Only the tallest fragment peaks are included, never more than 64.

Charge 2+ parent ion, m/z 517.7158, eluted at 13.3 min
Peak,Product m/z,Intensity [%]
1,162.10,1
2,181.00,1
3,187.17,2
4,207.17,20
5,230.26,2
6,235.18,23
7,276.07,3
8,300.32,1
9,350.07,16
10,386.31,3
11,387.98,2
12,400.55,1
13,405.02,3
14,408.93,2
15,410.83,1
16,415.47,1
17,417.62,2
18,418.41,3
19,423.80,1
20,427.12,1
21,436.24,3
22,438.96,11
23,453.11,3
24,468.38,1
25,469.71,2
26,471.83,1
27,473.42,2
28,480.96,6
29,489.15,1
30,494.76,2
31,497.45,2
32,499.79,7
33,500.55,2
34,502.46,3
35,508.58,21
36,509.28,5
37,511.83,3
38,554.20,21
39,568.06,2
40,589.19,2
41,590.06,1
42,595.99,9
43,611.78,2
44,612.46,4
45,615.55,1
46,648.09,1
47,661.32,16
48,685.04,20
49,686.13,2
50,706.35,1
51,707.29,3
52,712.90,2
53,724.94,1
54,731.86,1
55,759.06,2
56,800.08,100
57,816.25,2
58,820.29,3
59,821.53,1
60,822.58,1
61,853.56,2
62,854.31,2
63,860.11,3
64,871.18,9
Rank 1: YADMDYTR - 0.99
Modifications: none | Chemical formula: C44H63N11O16S | Calculated mass: 1033.4175 Da | Matched intensity: 71% | Cleavages seen: 7 of 7 | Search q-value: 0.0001
Labelled peaks: 207.17 = a2; 235.18 = b2; 276.07 = y2; 350.07 = b3; 436.24 = y7^2+; 438.96 = y3; 453.11 = a4; 480.96 = b4; 508.58 = parent-H2O^2+; 554.20 = y4; 595.99 = b5; 685.04 = y5; 686.13 = y5 M+1; 800.08 = y6; 860.11 = b7; 871.18 = y7

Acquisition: Protease for the digest: trypsin. Measured on Orbitrap Fusion Lumos (CID). Fragment m/z values are accurate only to about 0.5.